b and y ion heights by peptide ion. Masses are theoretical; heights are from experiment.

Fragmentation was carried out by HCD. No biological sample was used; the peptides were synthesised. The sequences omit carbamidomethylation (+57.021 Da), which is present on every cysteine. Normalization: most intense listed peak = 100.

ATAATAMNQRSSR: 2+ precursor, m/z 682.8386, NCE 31
173.09:33.3 [b2] 175.12:100.0 [y1] 244.13:33.3 [b3] 315.17:33.3 [b4] 349.18:33.3 [y3] 561.28:33.3 [y10++] 596.80:66.7 [y11++] 949.46:33.3 [y8]

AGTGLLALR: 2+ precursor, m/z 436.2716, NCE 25
129.07:6.0 [b2] 175.12:9.0 [y1] 230.11:10.0 [b3] 287.14:4.0 [b4] 288.20:11.0 [y2] 293.21:4.0 [y5++] 321.72:1.0 [y6++] 359.24:51.0 [y3]
372.24:8.0 [y7++] 400.22:6.0 [b5] 472.32:100.0 [y4] 513.30:2.0 [b6] 585.41:30.0 [y5] 642.43:58.0 [y6] 743.48:11.0 [y7] 800.50:10.0 [y8]

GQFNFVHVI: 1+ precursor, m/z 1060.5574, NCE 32
186.09:14.0 [b2] 231.17:4.0 [y2] 333.16:10.0 [b3] 368.23:90.0 [y3] 447.20:10.0 [b4] 467.30:15.0 [y4] 594.27:30.0 [b5] 693.34:22.0 [b6]
830.39:100.0 [b7] 929.46:62.0 [b8]

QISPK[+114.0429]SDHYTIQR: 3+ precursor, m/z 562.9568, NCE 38
175.12:31.0 [y1] 242.15:6.0 [b2] 303.18:16.0 [y2] 329.18:2.0 [b3] 409.22:25.0 [y6++] 416.26:21.0 [y3] 466.73:2.0 [y7++] 510.25:11.0 [y8++]
517.31:74.0 [y4] 631.32:30.0 [y9++] 679.84:67.0 [y10++] 680.37:100.0 [y5] 723.36:29.0 [y11++] 817.43:43.0 [y6] 932.46:16.0 [y7] 1019.49:50.0 [y8]
1261.63:9.0 [y9]

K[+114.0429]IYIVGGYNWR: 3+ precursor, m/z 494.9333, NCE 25
175.12:4.0 [y1] 319.66:6.0 [y4++] 348.17:3.0 [y5++] 356.23:4.0 [b2] 361.20:7.0 [y2] 376.68:7.0 [y6++] 394.74:1.0 [b6++] 426.21:7.0 [y7++]
475.24:23.0 [y3] 519.29:21.0 [b3] 632.38:78.0 [b4] 638.30:12.0 [y4] 695.33:20.0 [y5] 731.45:11.0 [b5] 752.35:100.0 [y6] 788.47:3.0 [b6]
845.49:7.0 [b7] 851.42:13.0 [y7]

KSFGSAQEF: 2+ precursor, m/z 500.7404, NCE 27
166.09:100.0 [y1] 216.13:5.0 [b2] 289.65:2.0 [b6++] 295.13:11.0 [y2] 353.68:7.0 [b7++] 363.20:6.0 [b3] 418.20:6.0 [b8++] 420.22:4.0 [b4]
423.19:2.0 [y3] 507.26:14.0 [b5] 578.29:34.0 [b6] 706.35:62.0 [b7] 785.35:1.0 [y7] 835.39:64.0 [b8]

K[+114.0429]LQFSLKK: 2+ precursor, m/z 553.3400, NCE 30
147.11:89.0 [y1] 275.21:42.0 [y2] 356.23:37.0 [b2] 475.32:36.0 [y4] 484.29:31.0 [b3] 622.39:42.0 [y5] 631.36:25.0 [b4] 750.45:100.0 [y6]
831.47:35.0 [b6] 863.53:50.0 [y7] 959.57:19.0 [b7]